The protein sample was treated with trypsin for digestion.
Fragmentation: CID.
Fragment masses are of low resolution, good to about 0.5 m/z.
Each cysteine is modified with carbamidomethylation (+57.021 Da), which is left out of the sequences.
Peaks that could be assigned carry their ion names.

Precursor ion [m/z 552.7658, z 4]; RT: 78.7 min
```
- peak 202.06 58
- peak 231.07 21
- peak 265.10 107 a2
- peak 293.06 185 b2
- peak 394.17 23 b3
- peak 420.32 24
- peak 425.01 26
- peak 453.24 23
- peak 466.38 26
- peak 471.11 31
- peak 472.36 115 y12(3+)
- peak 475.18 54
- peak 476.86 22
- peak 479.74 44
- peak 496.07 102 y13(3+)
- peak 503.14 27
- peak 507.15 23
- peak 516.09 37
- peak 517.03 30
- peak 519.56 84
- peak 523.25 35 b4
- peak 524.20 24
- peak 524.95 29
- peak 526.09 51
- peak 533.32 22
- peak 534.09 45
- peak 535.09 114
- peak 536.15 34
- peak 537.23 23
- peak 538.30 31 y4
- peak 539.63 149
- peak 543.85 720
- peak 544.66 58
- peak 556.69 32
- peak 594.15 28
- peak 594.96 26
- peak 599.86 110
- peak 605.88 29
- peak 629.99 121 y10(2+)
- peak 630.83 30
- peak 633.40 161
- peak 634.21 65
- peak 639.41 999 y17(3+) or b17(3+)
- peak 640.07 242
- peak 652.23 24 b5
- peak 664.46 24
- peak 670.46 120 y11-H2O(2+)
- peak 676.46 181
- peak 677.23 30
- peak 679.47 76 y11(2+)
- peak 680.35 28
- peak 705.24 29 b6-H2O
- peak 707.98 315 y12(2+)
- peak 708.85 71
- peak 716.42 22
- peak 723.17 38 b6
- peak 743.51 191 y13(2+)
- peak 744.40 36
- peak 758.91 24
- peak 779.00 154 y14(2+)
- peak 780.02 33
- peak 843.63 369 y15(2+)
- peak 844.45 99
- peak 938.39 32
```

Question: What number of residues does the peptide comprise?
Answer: 19 residues long.

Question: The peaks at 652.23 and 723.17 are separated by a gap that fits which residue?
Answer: A residue mass of 71.04, that of alanine (A), matches the observed gap of 70.94.

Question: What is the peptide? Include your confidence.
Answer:
  YETEEAAGVAHFVEHMLFK (confident)

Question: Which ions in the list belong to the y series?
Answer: y4, y10, y11, y12, y13, y14 and y15.

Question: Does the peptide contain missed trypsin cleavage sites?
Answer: None present.